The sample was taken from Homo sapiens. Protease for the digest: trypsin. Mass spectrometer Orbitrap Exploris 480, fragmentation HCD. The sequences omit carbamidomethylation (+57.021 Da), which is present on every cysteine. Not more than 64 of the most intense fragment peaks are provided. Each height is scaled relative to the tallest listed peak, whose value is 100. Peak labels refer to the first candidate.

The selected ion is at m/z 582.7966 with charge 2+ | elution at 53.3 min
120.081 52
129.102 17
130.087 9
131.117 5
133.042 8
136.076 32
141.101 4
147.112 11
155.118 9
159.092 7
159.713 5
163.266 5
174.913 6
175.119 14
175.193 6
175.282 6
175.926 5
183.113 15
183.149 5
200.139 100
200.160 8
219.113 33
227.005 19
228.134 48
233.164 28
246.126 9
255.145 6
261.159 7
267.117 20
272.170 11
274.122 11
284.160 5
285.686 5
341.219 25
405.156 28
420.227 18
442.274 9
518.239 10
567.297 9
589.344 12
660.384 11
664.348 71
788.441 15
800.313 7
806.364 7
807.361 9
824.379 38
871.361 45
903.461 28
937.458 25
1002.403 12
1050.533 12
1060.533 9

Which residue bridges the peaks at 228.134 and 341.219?
They sit 113.085 apart, and that matches leucine or isoleucine (L/I) (residue mass 113.084).

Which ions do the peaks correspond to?
y1+ +K 147.11 | y3+ +CL 420.23 | y4+ +F 567.30 | y5+ +P 664.35 | y6+ +C 824.38 | y7+ +L 937.46 | b2+ +NL 228.13 | b3+ +L 341.22 | y1-H2O+ 129.10 | y1-NH3+ 130.09 | y6-NH3+ 807.36 | a2+ 200.14 | int LC-CO 246.13 | int LC 274.12 | int CPF 405.16 | int LCPF 518.24 | immonium F 120.08 | immonium C(cam) 133.04

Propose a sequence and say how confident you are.
1. NLLCPFCLK - firm
Probable co-eluting peptide: LFDQAFGLPR (2+, m/z 582.31): y1+ 175.12 | b2+ 261.16 | y2+ 272.17 | y4+ 442.27 | y5+ 589.34 | y6+ 660.38 | y7+ 788.44 | y8+ 903.46 | y9+ 1050.53